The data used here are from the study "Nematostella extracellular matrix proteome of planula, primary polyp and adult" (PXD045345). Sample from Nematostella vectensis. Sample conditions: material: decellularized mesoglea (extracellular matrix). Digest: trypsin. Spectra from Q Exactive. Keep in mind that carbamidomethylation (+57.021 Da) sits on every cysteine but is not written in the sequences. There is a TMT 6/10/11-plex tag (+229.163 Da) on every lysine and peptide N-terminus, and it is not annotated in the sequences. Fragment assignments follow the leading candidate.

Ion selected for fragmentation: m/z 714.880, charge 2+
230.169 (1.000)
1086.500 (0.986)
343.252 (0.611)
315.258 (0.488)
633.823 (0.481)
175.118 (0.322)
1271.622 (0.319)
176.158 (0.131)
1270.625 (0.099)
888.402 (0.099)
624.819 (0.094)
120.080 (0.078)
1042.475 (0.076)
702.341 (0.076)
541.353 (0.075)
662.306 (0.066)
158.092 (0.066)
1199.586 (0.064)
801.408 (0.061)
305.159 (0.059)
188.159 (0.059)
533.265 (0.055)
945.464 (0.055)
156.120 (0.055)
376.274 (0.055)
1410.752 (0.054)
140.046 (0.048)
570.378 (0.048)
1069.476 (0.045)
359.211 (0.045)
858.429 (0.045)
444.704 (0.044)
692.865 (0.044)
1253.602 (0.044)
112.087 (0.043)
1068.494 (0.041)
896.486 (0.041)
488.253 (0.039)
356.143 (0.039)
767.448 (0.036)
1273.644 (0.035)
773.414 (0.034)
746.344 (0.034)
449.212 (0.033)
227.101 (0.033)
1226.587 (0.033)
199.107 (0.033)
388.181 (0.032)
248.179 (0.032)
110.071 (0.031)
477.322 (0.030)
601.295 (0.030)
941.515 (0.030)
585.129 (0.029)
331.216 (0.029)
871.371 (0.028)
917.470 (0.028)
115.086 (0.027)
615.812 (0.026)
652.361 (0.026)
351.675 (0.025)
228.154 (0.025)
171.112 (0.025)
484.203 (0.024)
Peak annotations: [(175.12, "y1"), (533.27, "y4"), (662.31, "y5"), (888.40, "y7"), (444.70, "y7^2"), (1086.50, "y9"), (343.25, "b1"), (541.35, "b3"), (767.45, "b5"), (896.49, "b6"), (158.09, "y1-NH3"), (388.18, "y3-NH3"), (871.37, "y7-NH3"), (1068.49, "y9-H2O"), (1069.48, "y9-NH3"), (315.26, "a1"), (171.11, "int PT-CO"), (199.11, "int PT"), (227.10, "int PE"), (356.14, "int PEE"), (484.20, "int PEEQ"), (112.09, "R-NH3 immonium"), (230.17, "tag ion")]
Proposed peptides:
- IPTPEEQTER | 99%
Mods: only the fixed ones
Elemental formula: C58[13C]4H102N15[15N]O22
Intensity explained: 61%
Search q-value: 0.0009
Protein: NudC domain-containing protein 1 (NEMVEDRAFT_v1g235501, A7SHY3)
Protein's organism: Nematostella vectensis
Precursor neutral mass: 1427.745 Da